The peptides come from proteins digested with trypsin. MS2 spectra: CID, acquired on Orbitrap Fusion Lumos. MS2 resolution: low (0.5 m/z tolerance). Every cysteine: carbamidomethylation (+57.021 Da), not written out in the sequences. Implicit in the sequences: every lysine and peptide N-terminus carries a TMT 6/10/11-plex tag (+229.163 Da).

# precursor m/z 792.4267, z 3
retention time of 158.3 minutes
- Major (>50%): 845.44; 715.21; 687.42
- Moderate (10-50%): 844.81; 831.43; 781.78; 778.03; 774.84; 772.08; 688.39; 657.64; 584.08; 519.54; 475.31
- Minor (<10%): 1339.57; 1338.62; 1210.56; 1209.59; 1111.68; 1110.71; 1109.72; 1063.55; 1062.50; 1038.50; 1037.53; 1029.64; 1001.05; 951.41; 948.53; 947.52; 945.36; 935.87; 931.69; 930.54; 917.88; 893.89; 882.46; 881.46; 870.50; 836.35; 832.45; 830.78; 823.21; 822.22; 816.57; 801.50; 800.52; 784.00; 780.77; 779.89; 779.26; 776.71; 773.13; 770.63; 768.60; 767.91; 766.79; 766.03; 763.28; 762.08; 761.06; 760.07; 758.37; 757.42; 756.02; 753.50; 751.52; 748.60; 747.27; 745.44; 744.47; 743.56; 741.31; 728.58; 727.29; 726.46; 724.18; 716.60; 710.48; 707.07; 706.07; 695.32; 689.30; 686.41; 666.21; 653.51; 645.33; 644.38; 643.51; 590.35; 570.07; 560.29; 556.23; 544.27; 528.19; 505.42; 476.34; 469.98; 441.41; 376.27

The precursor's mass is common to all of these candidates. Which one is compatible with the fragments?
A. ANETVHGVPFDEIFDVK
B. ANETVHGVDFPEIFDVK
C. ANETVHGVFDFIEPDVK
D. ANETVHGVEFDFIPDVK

Choice D (ANETVHGVEFDFIPDVK).

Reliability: 0.99
Peak identities:
376.27 y1
469.98 b7^2
475.31 y2
476.34 y2 M+1
519.54 b8^2
584.08 b9^2
590.35 y3
645.33 b4
657.64 b10^2
687.42 y4
688.39 y4 M+1
715.21 b11^2
744.47 b5
745.44 b5 M+1
800.52 y5
801.50 y5 M+1
816.57 y12^2
844.81 b13^2
881.46 b6
882.46 b6 M+1
947.52 y6
948.53 y6 M+1
1037.53 b8
1038.50 b8 M+1
1062.50 y7
1209.59 y8
1210.56 y8 M+1